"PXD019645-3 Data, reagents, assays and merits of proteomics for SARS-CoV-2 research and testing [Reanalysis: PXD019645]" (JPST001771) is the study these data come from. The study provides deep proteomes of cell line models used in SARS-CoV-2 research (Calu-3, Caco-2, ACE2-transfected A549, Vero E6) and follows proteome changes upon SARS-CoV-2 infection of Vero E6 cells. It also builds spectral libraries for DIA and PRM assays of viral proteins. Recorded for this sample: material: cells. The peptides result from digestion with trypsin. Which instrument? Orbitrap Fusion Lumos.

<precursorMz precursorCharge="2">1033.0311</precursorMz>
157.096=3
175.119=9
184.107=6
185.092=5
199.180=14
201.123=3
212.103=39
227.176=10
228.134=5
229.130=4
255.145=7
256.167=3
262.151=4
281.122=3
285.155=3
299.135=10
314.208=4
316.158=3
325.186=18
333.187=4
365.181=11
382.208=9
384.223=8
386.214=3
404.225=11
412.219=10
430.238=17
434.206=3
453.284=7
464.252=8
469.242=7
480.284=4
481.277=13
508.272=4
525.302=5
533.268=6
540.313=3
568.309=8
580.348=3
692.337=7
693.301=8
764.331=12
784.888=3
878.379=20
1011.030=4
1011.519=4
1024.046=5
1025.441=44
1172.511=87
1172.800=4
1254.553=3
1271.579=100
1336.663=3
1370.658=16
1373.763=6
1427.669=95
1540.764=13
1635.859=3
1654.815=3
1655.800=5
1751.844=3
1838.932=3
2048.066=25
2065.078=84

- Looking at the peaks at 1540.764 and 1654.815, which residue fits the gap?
  The two peaks differ by 114.051; this matches asparagine (N), residue mass 114.043.

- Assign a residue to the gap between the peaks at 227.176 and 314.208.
  Observed 87.032, residue mass 87.032, matched to serine (S).

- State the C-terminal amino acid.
  It is arginine (R).

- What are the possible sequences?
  {"LISPNLGVVFFNAC[Carbamidomethyl]EAASR": 0.99}

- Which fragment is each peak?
  1271.579 y11 | 1427.669 y13 | 1172.511 y10 | 1025.441 y9 | 212.103 PN internal | 878.379 y8 | 325.186 PNL internal | 1370.658 y12 | 199.180 a2 | 481.277 PNLGV internal | 1540.764 y14 | 764.331 y7 | 404.225 y4 | 299.135 SPN internal | 412.219 ISPN internal | 227.176 b2 | 382.208 PNLG internal | 175.119 y1 | 384.223 NLGV internal | 693.301 y6 | 184.107 PN-CO internal | 533.268 y5 | 185.092 SP internal | 525.302 b5 | 228.134 NL internal | 333.187 y3 | 508.272 b5-NH3 | 314.208 b3 | 262.151 y2 | 580.348 PNLGVV internal | 281.122 SPN-H2O internal | 1654.815 y15 | 1751.844 y16 | 201.123 IS internal | 157.096 GV internal | 386.214 y4-H2O | 1254.553 y11-NH3 | 285.155 NLG internal | 316.158 y3-NH3 | 256.167 GVV internal

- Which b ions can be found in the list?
  b2, b3 and b5.